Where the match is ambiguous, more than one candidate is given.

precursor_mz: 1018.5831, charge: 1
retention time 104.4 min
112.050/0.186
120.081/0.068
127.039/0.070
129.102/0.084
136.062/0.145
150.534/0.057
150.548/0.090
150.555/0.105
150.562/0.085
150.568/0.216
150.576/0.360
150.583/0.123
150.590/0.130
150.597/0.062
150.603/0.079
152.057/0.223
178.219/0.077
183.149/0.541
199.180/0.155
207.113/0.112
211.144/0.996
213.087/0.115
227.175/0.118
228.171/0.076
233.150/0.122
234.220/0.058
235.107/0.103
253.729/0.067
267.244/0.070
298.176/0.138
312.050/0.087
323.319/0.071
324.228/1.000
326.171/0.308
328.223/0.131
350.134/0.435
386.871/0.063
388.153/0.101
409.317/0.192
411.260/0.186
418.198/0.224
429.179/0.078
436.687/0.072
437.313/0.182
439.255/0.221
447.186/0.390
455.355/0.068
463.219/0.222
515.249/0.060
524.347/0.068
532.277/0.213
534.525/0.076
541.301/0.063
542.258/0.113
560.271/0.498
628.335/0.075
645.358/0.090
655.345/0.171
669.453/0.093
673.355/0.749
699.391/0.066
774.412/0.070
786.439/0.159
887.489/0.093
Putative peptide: SFDPLLITL
Confidence in the match: 0.99
Modified residues: none
Elemental formula: C49H79N9O14
Theoretical neutral mass: 1017.5746 Da
Mass error: +1.2 ppm
Explained intensity: 46%
Cleavages seen: 7 of 8
Species: Homo sapiens
Neutral mass: 1017.576 Da
Marked peaks: 324.228 internal PLL, 673.355 b6, 560.271 b5, 350.134 b3, 447.186 b4, 326.171 internal DPL, 439.255 internal DPLL, 532.277 a5, 437.313 internal PLLI, 655.345 b6-H2O, 786.439 b7, 328.223 y3-H2O, 233.150 y2, 542.258 b5-H2O, 207.113 a2, 235.107 b2, 669.453 y6, 887.489 b8, 645.358 a6, 429.179 b4-H2O, 120.081 imm F

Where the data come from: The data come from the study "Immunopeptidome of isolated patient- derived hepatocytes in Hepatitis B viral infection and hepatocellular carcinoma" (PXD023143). Species sampled: Homo sapiens. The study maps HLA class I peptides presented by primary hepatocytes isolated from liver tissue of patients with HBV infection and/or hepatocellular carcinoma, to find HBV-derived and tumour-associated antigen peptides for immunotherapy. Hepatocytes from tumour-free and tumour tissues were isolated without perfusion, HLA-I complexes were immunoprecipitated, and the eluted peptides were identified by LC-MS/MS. Conditions of this sample: extract: HLA-I bound peptides (immunoprecipitation). The analysis was done without digesting the sample with a protease. Instrument: Orbitrap Fusion Lumos (fragmentation by HCD).